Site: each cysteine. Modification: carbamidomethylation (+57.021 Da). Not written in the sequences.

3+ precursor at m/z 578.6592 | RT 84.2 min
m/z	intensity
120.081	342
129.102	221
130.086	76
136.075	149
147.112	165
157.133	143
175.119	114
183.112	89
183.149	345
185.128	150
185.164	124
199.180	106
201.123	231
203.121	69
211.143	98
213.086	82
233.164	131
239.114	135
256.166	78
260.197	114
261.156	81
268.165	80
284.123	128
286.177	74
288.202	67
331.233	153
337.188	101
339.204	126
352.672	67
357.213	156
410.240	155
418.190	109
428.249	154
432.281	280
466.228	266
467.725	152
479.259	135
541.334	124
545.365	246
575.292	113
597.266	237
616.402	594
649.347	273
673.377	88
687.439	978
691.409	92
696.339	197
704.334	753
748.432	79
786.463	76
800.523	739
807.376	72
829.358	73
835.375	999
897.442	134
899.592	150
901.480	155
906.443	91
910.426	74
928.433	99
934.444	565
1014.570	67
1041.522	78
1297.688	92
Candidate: THPPAAEMVLAAITALK (99%)
Formula: C78H132N20O22S | Theoretical neutral mass: 1732.9546 Da | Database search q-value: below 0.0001
Annotation: 147.112: y1 | 260.197: y2 | 331.233: y3 | 432.281: y4 | 545.365: y5 | 616.402: y6 | 687.439: y7 | 800.523: y8 | 899.592: y9 | 748.432: y15(2+) | 239.114: b2 | 575.292: b6 | 704.334: b7 | 352.672: b7(2+) | 835.375: b8 | 418.190: b8(2+) | 934.444: b9 | 467.725: b9(2+) | 129.102: y1-18 | 130.086: y1-17 | 807.376: a8 | 906.443: a9 | 157.133: LA-28 internal | 185.128: LA internal | 256.166: LAA internal | 268.165: AIT-18 internal | 286.177: AIT internal | 337.188: PPAA internal | 357.213: AAIT internal | 466.228: PPAAE internal | 597.266: PPAAEM internal
Probable second peptide in the scan: EVPIPDAIDIFHLTR (3+), giving 175.119: y1 | 673.377: y5 | 786.463: y6 | 1014.570: y8 | 1297.688: y11

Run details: Organism: Nasonia vitripennis. Proteins were digested with trypsin. Spectrometer: Q Exactive HF.